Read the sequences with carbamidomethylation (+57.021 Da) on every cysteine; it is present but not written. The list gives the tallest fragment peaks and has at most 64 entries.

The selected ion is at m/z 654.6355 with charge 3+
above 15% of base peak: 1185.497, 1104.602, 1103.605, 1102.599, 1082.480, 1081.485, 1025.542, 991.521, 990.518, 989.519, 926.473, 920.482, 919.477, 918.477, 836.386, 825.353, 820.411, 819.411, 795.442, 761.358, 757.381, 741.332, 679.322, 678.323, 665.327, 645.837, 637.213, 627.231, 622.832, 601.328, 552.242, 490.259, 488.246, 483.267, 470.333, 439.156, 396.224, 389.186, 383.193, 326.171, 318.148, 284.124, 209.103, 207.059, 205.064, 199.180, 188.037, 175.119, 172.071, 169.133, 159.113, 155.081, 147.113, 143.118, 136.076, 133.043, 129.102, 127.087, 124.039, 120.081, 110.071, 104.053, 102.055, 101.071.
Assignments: 175.119 y1 | 552.242 y4 | 665.327 y5 | 825.353 y6 | 741.332 b7 | 488.246 y4-CH4SO | 601.328 y5-CH4SO | 761.358 y6-CH4SO | 101.071 imm. Q | 102.055 imm. E | 104.053 imm. M | 110.071 imm. H | 120.081 imm. F | 133.043 imm. C(cam)
Hits:
- GDGQHFVPLDACIETM[Oxidation]R (confidence 90%)
PTMs: oxidation on M16 | Formula: C82H128N24O28S2 | Calculated mass: 1960.8771 Da | Mass error: +3.8 ppm | Intensity explained: 20% | Cleavages seen: 5 of 16 | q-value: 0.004 | Order taken from the database: G1-V7, P8-A11, E14-M16
Apparently also in the isolation window: GM[Oxidation]LAVDLVESEK [z=2] - 147.113 y1 | 205.064 b2 | 318.148 b3 | 389.186 b4 | 819.411 y7 | 918.477 y8 | 989.519 y9 | 1102.599 y10

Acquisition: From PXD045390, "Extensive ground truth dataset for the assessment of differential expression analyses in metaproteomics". Digestion was done with trypsin. MS instrument: Orbitrap Exploris 480 | fragmentation: HCD.